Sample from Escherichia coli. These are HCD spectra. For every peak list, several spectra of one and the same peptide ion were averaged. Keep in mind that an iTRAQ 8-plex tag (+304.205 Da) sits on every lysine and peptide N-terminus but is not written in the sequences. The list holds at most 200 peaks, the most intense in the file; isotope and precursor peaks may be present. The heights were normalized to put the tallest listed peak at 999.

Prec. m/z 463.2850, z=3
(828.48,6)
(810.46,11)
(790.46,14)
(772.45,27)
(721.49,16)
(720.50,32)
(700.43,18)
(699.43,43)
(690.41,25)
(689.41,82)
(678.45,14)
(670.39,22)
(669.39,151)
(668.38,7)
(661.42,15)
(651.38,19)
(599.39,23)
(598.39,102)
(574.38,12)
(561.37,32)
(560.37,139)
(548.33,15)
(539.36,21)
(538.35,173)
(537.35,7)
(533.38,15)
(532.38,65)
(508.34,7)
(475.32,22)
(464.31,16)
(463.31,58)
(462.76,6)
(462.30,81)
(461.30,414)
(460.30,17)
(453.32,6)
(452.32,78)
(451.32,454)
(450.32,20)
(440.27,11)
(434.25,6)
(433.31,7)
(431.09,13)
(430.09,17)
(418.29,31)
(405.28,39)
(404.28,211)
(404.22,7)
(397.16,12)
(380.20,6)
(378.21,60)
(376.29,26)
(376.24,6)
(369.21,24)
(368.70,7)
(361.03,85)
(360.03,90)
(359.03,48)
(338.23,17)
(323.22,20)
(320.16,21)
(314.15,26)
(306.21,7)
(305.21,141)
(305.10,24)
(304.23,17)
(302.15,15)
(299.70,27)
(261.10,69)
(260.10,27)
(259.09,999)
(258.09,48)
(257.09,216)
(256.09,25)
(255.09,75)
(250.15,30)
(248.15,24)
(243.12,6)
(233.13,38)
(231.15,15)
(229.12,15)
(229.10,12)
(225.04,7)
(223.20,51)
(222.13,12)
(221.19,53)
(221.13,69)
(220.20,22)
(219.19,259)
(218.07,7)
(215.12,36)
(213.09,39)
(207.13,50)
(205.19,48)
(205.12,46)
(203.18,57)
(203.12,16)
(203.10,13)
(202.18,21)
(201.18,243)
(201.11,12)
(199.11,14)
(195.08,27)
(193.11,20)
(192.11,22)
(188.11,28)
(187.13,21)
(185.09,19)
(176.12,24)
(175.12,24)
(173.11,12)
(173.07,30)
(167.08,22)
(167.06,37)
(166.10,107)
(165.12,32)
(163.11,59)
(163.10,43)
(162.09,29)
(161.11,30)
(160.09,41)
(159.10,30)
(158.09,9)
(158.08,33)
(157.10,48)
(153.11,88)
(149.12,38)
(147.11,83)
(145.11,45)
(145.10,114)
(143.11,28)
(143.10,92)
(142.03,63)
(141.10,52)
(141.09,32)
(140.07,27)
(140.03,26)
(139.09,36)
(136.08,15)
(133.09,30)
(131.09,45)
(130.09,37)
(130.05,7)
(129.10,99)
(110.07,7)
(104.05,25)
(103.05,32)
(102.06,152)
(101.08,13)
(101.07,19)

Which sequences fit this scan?
#1 VGVETFK (prob. 0.99)

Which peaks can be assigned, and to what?
102.06 → imm E
299.70 → y2++
305.21 → tag ion
306.21 → tag ion 13C
376.29 → a1
404.28 → b1
405.28 → b1 13C
433.31 → a2
451.32 → y1
452.32 → y1 13C
453.32 → y1 13C2
461.30 → b2
462.30 → b2 13C
532.38 → a3
533.38 → a3 13C
560.37 → b3
561.37 → b3 13C
598.39 → y2
599.39 → y2 13C
661.42 → a4
689.41 → b4
690.41 → b4 13C
699.43 → y3
700.43 → y3 13C
772.45 → b5-H2O
790.46 → b5
810.46 → y4-H2O
828.48 → y4

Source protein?
Sulfite reductase [NADPH] hemoprotein beta-component (cysI, P17846), residues 314 to 320.

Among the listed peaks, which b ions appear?
b1, b2, b3, b4 and b5.